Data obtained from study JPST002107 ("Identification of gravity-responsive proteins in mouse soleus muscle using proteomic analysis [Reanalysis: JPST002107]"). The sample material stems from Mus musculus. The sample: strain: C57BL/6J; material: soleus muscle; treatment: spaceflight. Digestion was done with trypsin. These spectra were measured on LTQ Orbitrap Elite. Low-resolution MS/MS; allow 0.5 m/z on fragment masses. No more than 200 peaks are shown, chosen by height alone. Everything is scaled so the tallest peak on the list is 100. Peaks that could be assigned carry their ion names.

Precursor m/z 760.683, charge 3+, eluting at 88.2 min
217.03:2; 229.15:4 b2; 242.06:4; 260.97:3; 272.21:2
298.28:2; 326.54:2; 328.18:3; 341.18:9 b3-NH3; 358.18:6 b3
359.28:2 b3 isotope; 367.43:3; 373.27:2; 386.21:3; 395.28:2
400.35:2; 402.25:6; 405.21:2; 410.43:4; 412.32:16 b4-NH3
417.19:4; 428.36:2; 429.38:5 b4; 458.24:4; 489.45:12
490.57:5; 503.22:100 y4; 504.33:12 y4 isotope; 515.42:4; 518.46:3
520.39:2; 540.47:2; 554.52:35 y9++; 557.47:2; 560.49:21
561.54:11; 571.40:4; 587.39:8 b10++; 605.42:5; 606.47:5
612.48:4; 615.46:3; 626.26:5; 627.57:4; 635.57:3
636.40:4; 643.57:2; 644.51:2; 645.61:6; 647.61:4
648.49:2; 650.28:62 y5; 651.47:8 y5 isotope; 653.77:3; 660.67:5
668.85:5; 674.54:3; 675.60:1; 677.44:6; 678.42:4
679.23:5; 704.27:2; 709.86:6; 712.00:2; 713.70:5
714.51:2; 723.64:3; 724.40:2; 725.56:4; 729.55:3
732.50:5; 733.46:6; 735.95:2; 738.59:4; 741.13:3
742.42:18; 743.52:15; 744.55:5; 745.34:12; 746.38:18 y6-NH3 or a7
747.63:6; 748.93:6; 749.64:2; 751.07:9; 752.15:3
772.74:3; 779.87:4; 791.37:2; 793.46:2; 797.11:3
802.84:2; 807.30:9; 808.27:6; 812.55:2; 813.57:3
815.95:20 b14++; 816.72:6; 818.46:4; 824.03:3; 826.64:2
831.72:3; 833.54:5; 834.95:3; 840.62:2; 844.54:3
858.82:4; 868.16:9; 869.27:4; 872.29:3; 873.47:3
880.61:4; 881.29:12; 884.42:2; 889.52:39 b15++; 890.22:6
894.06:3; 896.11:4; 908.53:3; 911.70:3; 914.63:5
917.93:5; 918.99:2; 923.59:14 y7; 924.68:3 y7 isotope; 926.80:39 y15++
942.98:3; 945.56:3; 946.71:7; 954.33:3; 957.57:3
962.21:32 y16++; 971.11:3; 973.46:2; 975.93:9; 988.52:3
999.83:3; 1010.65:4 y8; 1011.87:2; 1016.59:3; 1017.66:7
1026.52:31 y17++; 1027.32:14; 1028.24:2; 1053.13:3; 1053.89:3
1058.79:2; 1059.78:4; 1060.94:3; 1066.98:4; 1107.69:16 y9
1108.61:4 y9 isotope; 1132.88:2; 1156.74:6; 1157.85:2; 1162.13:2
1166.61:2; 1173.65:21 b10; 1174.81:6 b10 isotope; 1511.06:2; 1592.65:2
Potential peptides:
1. (carb)-GKEAPFTHFDPSC(cam)LFPAC(cam)R (60%)
2. GK(carb)EAPFTHFDPSC(cam)LFPAC(cam)R (25%)
The site of the modification is ambiguous.
Organism: Mus musculus